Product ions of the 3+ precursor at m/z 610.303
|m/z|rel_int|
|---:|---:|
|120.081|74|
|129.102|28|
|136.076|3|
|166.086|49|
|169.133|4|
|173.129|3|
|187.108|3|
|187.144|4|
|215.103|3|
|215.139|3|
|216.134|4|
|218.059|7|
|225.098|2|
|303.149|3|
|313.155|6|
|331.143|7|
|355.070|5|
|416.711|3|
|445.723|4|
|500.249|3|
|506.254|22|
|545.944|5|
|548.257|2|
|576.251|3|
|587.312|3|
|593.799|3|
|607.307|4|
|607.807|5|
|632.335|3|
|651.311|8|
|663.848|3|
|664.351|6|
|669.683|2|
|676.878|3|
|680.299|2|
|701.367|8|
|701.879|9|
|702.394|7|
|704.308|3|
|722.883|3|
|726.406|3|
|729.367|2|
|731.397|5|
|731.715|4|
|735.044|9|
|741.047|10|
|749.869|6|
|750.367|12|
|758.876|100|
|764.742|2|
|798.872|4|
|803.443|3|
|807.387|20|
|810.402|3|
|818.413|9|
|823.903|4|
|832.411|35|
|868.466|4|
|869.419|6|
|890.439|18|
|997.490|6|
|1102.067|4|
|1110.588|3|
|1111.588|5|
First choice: SKSRQGSTQGRLDDFF
Match confidence: probable, 90%
Other contenders: none found
Modified residues: none | Elemental formula: C77H121N25O27 | Calculated monoisotopic mass: 1827.8864 Da | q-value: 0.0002 | Protein: Flap endonuclease 1 (FEN1, P39748) | Position in protein: 329-344 | Protein's organism: Homo sapiens | Observed mass: 1827.887 Da
Peak annotations: immonium F = 120.081; y1 = 166.086; b2 = 216.134; y2 = 313.155; b8^2 = 416.711; b10-H2O^2 = 500.249; b11^2 = 587.312; b13^2 = 701.367; b14-H2O^2 = 749.869; b14-NH3^2 = 750.367; b14^2 = 758.876; y14-NH3^2 = 798.872; y14^2 = 807.387; b15-NH3^2 = 823.903; b8 = 832.411; y7 = 869.419; y8 = 997.490

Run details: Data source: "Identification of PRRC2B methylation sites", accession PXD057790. The sample was prepared from Homo sapiens. Conditions of this sample: strain: HEK 293T; extract: chymotrypsin digest. Peptides were generated by digestion with chymotrypsin. The measurements used Q Exactive as the mass spectrometer and HCD for fragmentation.